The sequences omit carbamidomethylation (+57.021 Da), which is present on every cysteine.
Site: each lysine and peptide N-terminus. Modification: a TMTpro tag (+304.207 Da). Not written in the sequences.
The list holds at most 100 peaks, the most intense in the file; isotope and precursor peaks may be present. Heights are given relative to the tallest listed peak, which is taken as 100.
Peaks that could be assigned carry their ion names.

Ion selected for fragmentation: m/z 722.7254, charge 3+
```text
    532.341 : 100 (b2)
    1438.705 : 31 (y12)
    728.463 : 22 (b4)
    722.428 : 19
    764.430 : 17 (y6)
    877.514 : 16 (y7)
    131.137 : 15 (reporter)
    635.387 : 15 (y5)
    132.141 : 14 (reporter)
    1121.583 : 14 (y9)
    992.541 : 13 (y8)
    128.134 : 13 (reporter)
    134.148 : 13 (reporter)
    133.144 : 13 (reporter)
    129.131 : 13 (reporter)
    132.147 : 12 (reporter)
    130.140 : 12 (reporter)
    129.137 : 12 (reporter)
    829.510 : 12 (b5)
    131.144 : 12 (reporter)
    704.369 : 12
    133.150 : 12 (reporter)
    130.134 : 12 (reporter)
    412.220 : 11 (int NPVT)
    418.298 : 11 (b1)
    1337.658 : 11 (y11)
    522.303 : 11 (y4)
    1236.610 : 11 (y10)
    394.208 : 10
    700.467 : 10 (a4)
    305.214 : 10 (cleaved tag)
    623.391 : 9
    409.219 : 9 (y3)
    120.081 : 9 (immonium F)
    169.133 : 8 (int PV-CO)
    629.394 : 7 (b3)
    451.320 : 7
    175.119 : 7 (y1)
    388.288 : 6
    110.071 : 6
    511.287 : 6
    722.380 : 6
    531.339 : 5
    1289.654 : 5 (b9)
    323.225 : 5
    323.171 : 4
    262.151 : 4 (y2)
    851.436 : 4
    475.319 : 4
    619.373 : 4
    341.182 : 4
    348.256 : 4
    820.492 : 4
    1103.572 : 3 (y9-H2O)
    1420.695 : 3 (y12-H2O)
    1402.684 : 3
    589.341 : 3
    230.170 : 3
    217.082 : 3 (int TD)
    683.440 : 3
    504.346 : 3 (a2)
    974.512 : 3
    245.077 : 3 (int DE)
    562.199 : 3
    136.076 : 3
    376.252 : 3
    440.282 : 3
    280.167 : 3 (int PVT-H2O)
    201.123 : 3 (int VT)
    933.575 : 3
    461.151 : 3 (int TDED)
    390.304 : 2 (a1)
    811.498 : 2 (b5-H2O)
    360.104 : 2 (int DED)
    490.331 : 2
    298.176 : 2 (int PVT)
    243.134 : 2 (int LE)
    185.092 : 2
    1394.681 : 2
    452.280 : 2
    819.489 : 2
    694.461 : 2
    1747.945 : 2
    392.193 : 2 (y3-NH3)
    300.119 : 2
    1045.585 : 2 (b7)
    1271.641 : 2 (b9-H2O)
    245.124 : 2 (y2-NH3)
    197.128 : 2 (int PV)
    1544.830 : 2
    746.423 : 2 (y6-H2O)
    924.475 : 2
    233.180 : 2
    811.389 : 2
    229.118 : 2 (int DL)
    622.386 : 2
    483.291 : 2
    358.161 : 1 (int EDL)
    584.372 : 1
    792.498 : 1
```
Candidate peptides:
#1 LNPVTTDEDLEIIFSR, 0.99
Mods: only the fixed ones | Molecular formula: C90[13C]7H157N21[15N]2O32 | Theoretical neutral mass: 2165.1541 Da | Share of listed intensity explained: 76% | Bond coverage: 15 of 15 | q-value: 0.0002 | Protein match: Peptidyl-prolyl cis-trans isomerase (Ppil4, D4AEG3) | Residues: 247-262 | Species: Rattus norvegicus

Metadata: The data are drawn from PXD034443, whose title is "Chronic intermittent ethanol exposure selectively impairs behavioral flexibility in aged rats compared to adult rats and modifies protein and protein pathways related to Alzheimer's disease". In terms of species, the sample is from Rattus norvegicus. Sample details: material: hippocampus; time: aged (70 weeks old at start); tmt mix: ethanol gavage and water gavage rats; fraction: 21. The digesting enzyme was trypsin. Data acquired on Q Exactive HF.